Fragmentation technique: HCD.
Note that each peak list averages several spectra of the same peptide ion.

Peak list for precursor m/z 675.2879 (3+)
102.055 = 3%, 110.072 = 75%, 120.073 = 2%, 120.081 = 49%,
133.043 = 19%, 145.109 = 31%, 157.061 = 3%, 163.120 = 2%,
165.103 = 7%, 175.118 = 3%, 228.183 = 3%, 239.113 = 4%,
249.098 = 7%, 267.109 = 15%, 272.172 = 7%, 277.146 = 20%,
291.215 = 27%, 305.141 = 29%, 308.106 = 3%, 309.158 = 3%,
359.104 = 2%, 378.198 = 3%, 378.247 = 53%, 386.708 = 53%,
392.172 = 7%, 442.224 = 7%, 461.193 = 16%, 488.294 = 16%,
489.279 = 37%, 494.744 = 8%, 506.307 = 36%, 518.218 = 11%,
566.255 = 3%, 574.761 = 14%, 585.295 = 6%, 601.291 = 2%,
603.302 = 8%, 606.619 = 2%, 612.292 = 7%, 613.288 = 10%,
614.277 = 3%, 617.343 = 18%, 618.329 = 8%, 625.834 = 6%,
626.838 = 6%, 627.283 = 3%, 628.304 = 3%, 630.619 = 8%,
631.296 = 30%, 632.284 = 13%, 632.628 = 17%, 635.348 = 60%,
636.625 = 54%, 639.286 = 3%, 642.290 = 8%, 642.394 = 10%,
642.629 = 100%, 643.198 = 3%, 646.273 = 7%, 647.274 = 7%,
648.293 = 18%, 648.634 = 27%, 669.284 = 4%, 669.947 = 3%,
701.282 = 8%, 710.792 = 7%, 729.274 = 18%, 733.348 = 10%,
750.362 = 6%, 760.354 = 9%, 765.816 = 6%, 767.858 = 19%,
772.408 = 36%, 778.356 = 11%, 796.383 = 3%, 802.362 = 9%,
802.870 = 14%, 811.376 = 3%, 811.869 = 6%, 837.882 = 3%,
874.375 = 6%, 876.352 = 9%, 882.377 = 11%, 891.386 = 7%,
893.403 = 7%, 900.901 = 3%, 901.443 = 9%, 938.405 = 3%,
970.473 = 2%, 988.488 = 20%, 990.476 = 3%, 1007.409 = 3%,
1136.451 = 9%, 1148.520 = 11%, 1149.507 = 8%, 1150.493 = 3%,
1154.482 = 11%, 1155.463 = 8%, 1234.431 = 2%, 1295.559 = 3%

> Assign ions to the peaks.
102.055,Imm-E
110.072,Imm-H
120.081,Imm-F
133.043,Imm-C(cam)
145.109,whole tag
239.113,int(EH-CO)
249.098,int(EH-H2O)
267.109,int(EH)
277.146,a1
291.215,y1
305.141,b1
308.106,int(FC[Carbamidomethyl])
378.198,y5-NH3^2
378.247,y2
386.708,y5^2
392.172,b2
442.224,y6-H2O^2
461.193,b3-H3PO4
488.294,y3-H2O
489.279,y3-NH3
494.744,y7^2
506.307,y3
518.218,b4-H3PO4
566.255,y8-NH3^2
574.761,y8^2
617.343,y4-H2O
618.329,y4-NH3
631.296,b5-H3PO4
635.348,y4
639.286,y9-H2O^2
642.629,precursor-H3PO4^3
646.273,b10-H3PO4^2
648.293,y9^2
669.284,precursor-H2O^3
701.282,a5
710.792,b11-H3PO4^2
729.274,b5
733.348,y11^2
767.858,y12-H3PO4^2
772.408,y5
811.376,y13-H3PO4^2
876.352,b6
901.443,y6
938.405,b7-H3PO4
970.473,y7-H2O
988.488,y7
1148.520,y8
1149.507,y8 iso1
1150.493,y8 iso2
1154.482,b9-H3PO4
1234.431,b9-H2O

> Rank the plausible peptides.
[iTRAQ4plex]-C[Carbamidomethyl]SS[Phospho]GLFC[Carbamidomethyl]SEHEQSK[iTRAQ4plex]
Probability: 99%

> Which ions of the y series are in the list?
y1, y2, y3, y4, y5, y6, y7, y8, y9 and y11.

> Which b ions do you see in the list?
b1, b2, b5 and b6.

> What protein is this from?
Interleukin-1 receptor-associated kinase 3 (Irak3, Q8K4B2), residues 594 to 607.